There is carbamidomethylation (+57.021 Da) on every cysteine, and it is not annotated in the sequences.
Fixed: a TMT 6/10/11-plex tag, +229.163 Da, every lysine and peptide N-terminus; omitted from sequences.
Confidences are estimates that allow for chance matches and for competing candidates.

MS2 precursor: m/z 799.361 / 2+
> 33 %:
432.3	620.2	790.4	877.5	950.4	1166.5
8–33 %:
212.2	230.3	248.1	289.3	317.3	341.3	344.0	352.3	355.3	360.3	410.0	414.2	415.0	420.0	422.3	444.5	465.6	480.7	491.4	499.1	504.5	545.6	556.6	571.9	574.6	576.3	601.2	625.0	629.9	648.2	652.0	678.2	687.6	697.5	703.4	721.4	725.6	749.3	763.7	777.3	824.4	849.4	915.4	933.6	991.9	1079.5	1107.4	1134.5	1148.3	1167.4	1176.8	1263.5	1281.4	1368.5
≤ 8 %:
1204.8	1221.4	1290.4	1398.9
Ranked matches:
1. SDSETQTENSDR	99%
Elemental formula: C58[13C]4H101N18[15N]O30
Calculated monoisotopic mass: 1596.7066 Da
Bond coverage: 9 of 11
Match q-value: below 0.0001
From protein: Inositol polyphosphate 1-phosphatase (Inpp1, P49442)
Protein positions: 240-251
Taxon: Mus musculus
Observed mass: 1596.707 Da
Fragment matches:
790.4	prec-18(2+)
1166.5	y10
432.3	b2
950.4	y8
620.2	y5
877.5	b6
749.3	b5
648.2	b4
721.4	y6 or a5
491.4	a3 or y4
1079.5	y9
289.3	a1
1107.4	b8
1167.4	y10 iso1
849.4	y7
317.3	b1
1281.4	y11
1263.5	y11-18
414.2	b2-18
1221.4	b9

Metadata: Sample origin: Mus musculus. Peptides were generated by digestion with trypsin. MS instrument: Orbitrap Eclipse. Fragments were measured at unit resolution, so match them within 0.5 m/z.